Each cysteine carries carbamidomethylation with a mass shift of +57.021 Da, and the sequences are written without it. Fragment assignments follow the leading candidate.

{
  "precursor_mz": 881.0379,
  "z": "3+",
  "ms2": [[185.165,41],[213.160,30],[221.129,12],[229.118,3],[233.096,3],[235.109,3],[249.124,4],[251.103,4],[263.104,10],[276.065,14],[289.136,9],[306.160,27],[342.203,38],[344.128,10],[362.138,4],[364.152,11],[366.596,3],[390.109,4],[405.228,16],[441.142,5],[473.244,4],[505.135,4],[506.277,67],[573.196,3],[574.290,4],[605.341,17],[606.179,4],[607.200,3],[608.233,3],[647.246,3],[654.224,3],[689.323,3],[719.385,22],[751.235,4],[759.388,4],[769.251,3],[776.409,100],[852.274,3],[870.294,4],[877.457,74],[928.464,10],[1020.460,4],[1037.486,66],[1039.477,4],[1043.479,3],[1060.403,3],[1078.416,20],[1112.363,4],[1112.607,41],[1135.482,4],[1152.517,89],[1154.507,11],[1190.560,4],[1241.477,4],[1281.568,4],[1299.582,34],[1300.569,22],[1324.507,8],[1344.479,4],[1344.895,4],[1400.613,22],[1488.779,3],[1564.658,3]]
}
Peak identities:
306.160	y2
405.228	y3
506.277	y4
605.341	y5
719.385	y6
776.409	y7
877.457	y8
1037.486	y9
1152.517	y10
1299.582	y11
213.160	b2
342.203	b3
473.244	b4
574.290	b5
689.323	b6
1078.416	b10
1241.477	b11
289.136	y2-NH3
759.388	y7-NH3
1020.460	y9-NH3
1135.482	y10-NH3
1281.568	y11-H2O
1060.403	b10-H2O
1324.507	b12-H2O
185.165	a2
221.129	internal-TF-CO
229.118	internal-VE
233.096	internal-MT
235.109	internal-FD-CO
249.124	internal-TF
263.104	internal-FD
276.065	internal-CD
344.128	internal-EMT-H2O
362.138	internal-EMT
364.152	internal-TFD
390.109	internal-DGGC
Sequences that fit:
  LVEMTDGGCDYTFDCTGNVTVMR (99%)
Monoisotopic mass: 2640.0964 Da
Protein: S-(hydroxymethyl)glutathione dehydrogenase (BJF96_g2652, A0A2J8FS23)
Protein's organism: Verticillium dahliae
Residues whose order the peaks leave open: L1-V2, G7-D10, M22-R23

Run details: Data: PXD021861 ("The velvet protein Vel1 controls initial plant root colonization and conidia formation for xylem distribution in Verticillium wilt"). The analysed material came from Verticillium dahliae JR2. The sample: strain: JR2; material: mycelium; medium: potato dextrose medium; time: 72 h growth; extract: GFP-Trap affinity pull-down. Enzymatic digestion was performed using trypsin. Analysis was carried out on Q Exactive HF. Peaks come from MaxQuant's processed lists, in which most multiply charged fragments are given as 1+.